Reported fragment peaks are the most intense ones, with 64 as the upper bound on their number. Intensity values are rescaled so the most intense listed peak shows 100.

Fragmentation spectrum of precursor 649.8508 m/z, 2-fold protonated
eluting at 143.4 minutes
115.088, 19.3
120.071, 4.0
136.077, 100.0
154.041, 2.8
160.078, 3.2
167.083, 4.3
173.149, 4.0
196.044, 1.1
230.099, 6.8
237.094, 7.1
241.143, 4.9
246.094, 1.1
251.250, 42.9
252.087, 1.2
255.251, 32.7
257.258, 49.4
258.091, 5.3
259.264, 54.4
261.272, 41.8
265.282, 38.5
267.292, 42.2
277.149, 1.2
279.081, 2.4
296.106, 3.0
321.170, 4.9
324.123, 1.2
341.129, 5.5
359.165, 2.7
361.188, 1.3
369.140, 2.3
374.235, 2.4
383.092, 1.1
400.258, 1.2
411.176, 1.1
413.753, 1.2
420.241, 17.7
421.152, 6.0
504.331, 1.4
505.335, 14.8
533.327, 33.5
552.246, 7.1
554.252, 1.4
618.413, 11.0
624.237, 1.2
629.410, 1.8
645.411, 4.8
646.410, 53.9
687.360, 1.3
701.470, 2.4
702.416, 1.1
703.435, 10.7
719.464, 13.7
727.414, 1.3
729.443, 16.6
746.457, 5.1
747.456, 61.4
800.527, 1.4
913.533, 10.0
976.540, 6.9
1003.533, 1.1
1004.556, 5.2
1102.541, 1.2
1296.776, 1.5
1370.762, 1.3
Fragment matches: y4 at 552.246, b1 +(tmtpro)-D at 420.241, b2 +L at 533.327, b3 +L at 646.410, b4 +T at 747.456, b4-18 at 729.443, a2 at 505.335, a3 at 618.413, a4 at 719.464, PC(cam) internal at 258.091, PC(cam)Y internal at 421.152, immonium Y at 136.077
ID: (tmtpro)-DLLTPC(cam)YI - 0.95
Elemental formula: C53[13C]7H96N10[15N]2O17S; Precursor error: -3.2 ppm; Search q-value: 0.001; Observed mass: 1297.687 Da; Cleavage: one end was not made by the enzyme; Order not shown by the fragments: P5-I8

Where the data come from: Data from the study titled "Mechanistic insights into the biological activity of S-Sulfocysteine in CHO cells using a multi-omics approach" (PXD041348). Sampled organism(s): Cricetulus griseus. The proteins were cleaved with trypsin. The data come from timsTOF Pro.